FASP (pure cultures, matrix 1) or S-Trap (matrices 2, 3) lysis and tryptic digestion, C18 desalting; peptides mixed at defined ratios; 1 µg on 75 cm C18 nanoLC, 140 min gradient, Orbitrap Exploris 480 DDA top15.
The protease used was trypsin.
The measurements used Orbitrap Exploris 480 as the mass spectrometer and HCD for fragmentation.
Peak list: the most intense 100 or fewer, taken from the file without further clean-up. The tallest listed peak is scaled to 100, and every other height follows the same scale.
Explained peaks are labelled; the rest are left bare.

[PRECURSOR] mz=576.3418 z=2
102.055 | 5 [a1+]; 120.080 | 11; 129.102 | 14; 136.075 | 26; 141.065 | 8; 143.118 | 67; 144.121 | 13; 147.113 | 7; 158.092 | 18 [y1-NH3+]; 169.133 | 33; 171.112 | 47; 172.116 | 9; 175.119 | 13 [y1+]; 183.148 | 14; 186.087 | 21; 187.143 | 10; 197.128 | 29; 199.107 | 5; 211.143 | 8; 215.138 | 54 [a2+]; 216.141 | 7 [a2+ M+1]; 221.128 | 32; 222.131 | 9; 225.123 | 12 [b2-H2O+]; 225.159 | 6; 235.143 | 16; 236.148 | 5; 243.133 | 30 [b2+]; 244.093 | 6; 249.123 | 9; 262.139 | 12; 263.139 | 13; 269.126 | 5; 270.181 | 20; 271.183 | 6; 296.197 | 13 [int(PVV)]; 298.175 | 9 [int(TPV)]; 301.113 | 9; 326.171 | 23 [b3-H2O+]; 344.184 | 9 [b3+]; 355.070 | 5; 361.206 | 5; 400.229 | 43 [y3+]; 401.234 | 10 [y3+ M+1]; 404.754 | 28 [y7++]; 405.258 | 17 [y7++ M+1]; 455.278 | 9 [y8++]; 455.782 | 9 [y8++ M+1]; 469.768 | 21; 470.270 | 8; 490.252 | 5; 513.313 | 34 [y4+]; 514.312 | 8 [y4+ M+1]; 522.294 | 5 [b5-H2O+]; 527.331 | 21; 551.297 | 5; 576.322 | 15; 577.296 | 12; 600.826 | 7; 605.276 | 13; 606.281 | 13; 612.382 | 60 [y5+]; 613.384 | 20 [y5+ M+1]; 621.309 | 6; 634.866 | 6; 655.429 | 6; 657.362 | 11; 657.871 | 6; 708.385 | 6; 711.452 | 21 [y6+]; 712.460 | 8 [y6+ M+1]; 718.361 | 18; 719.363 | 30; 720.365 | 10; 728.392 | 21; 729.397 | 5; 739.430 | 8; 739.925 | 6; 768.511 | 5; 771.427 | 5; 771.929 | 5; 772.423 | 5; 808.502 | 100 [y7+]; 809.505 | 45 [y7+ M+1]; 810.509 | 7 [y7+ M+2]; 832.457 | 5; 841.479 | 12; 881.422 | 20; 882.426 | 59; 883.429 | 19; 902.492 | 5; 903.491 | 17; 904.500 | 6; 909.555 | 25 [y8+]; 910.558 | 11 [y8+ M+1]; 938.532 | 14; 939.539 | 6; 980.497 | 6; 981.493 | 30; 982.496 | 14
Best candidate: EITPVVIPQR, firm
Modifications: none
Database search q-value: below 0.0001
Observed mass: 1150.669 Da
Order not shown by the fragments: E1-I2, P8-Q9